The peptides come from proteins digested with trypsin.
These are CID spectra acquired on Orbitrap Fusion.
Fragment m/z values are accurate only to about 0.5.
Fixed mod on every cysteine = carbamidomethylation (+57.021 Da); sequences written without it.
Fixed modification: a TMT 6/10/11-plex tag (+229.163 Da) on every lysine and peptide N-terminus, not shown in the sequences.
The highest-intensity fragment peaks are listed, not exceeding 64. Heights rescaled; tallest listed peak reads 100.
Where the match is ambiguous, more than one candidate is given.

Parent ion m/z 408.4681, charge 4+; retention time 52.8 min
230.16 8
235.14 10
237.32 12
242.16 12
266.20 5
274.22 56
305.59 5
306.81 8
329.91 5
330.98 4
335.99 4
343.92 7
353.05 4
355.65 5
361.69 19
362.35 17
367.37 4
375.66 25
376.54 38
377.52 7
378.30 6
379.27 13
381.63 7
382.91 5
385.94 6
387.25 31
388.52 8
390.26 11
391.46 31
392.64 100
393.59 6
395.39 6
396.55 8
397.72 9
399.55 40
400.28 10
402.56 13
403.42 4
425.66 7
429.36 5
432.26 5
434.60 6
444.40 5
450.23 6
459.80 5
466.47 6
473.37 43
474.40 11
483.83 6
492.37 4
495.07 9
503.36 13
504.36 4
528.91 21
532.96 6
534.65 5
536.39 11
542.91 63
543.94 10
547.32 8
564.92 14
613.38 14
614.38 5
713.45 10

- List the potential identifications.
  AMAPLHPHPAGM(ox)R (0.99)

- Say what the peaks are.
    274.22 y5++
  379.27 y3
  391.46 y7++
  450.23 y4
  459.80 y8++
  503.36 b3
  504.36 b3 iso1
  542.91 b8++
  547.32 y5
  564.92 y10++
  713.45 b5

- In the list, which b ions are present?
  b3, b5 and b8.